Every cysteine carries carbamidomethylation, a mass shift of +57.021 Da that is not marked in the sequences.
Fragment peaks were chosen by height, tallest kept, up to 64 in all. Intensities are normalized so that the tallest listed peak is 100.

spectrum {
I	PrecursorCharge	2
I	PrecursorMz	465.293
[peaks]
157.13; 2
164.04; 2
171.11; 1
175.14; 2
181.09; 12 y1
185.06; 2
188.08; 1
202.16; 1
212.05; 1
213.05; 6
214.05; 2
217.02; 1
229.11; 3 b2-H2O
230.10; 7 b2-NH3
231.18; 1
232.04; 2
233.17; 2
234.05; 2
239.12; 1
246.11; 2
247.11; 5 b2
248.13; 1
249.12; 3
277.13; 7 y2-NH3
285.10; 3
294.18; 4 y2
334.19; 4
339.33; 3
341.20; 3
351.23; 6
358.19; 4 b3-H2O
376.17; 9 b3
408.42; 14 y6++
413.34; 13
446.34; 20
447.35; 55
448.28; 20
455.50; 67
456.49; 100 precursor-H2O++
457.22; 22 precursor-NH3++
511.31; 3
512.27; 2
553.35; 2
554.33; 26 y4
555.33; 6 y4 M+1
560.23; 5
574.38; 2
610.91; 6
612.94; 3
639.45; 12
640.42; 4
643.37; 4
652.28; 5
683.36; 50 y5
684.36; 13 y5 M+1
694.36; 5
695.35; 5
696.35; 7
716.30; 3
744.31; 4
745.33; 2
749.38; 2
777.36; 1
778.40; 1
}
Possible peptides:
#1 NK(+4)EIFLR(+6) (prob. 0.99)
Mods: a SILAC label on K2 and a heavy SILAC label on R7
Formula: C36[13C]6H66[2H]4N12O11
Calculated mass: 928.5739 Da
Intensity explained: 48%
Cleavages seen: 5 of 6
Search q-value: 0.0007
Observed mass: 928.571 Da
Order not shown by the fragments: I4-F5

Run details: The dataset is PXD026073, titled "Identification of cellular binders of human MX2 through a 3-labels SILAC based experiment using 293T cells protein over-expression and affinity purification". Organism: Homo sapiens. Experimental condition: strain: 293T; material: cell lysate; extract: streptavidin affinity purification. The digesting enzyme was trypsin. The spectra were recorded on LTQ Orbitrap Velos. The fragment scans are low resolution (about ±0.5 m/z).